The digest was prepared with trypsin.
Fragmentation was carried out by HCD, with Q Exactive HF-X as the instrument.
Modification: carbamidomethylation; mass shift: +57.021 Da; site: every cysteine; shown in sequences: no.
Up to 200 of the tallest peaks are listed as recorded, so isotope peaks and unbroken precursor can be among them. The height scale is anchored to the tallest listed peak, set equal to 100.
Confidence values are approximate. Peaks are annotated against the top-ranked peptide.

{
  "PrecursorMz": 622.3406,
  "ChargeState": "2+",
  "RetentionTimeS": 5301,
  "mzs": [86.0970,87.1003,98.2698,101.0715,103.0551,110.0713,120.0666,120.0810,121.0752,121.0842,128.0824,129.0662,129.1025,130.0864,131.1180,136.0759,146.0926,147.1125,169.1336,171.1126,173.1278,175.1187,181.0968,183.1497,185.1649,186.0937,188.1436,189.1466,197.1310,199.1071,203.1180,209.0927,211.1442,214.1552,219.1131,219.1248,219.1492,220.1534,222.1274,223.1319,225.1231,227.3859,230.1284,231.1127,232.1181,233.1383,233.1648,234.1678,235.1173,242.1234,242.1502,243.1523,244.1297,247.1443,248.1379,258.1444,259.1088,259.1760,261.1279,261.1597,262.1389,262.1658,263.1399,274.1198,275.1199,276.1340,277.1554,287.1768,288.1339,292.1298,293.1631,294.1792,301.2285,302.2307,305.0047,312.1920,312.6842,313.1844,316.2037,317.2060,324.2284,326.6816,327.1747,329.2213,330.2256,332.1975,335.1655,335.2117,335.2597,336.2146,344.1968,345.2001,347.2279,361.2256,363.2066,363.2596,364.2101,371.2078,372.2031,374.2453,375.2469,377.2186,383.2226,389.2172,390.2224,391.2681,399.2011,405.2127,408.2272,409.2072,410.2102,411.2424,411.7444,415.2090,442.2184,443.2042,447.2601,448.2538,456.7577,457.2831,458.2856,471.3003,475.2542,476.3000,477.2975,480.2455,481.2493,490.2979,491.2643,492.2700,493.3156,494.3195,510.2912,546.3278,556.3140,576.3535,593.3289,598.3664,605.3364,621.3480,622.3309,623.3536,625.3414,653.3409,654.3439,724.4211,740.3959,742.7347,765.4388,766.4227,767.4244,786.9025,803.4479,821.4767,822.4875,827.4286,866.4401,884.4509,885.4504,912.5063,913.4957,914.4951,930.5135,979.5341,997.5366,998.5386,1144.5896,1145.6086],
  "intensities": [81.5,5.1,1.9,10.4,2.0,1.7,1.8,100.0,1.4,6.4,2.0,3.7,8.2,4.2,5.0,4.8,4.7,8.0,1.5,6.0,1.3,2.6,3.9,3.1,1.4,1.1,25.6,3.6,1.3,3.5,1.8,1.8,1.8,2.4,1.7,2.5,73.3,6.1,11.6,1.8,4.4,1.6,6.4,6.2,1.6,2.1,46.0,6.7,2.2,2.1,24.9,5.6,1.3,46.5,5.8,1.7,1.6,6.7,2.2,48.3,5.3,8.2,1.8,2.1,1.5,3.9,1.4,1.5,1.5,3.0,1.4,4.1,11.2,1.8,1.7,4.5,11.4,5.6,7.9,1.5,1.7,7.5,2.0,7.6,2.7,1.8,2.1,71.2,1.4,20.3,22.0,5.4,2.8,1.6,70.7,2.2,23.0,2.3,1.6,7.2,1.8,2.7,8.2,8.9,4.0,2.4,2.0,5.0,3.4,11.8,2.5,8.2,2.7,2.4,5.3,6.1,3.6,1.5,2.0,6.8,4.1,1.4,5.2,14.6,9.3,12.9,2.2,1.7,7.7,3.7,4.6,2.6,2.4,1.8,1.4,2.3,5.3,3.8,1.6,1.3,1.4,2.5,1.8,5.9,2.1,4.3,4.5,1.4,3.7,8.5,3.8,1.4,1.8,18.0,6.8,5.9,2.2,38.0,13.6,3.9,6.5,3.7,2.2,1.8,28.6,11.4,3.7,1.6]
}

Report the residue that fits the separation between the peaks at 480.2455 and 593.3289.
Peak-to-peak difference 113.0834; matches leucine or isoleucine (L/I), residue mass 113.0841.

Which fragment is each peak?
86.0970 → Imm-L/I
87.1003 → Imm-L/I M+1
120.0810 → Imm-F
121.0842 → Imm-F M+1
129.1025 → y(1)-H2O
130.0864 → y(1)-NH3
147.1125 → y(1)
219.1492 → a(2)
220.1534 → a(2) M+1
244.1297 → y(2)-H2O
247.1443 → b(2)
258.1444 → internal IGS
262.1389 → y(2)
263.1399 → y(2) M+1
274.1198 → internal GSF-H2O
292.1298 → internal GSF
332.1975 → internal FLA
405.2127 → y(7)-H2O^2
409.2072 → y(3)
410.2102 → y(3) M+1
480.2455 → y(4)
481.2493 → y(4) M+1
593.3289 → y(5)
740.3959 → y(6)
827.4286 → y(7)
866.4401 → y(8)-H2O
884.4509 → y(8)
885.4504 → y(8) M+1
997.5366 → y(9)
998.5386 → y(9) M+1

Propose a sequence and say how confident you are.
VFIGSFLAFDK (99%)

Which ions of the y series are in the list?
y1, y2, y3, y4, y5, y6, y7, y8 and y9.